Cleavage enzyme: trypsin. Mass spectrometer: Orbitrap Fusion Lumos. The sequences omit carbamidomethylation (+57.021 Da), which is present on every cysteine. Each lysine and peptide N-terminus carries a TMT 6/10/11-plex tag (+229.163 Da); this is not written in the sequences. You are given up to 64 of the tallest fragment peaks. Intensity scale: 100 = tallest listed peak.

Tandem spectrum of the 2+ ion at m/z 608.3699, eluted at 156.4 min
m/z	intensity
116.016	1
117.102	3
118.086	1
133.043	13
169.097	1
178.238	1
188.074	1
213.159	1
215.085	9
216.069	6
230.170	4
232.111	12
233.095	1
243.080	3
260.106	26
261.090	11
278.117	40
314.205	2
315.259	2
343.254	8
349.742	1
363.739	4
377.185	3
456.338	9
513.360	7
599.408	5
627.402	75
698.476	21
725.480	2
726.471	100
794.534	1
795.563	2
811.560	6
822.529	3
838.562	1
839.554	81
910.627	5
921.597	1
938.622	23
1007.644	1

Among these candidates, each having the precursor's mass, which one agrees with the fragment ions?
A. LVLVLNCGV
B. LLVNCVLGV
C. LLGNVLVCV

LLGNVLVCV, listed as C.

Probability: 98%
Assigned peaks: y1 (118.086); y2 (278.117); y3 (377.185); b1 (343.254); b2 (456.338); b3 (513.360); b4 (627.402); b5 (726.471); b6 (839.554); b7 (938.622); y2-H2O (260.106); b6-NH3 (822.529); b7-NH3 (921.597); a1 (315.259); a4 (599.408); a5 (698.476); a6 (811.560); a7 (910.627); internal-VL (213.159); imm(C(cam)) (133.043); tag ion (230.170)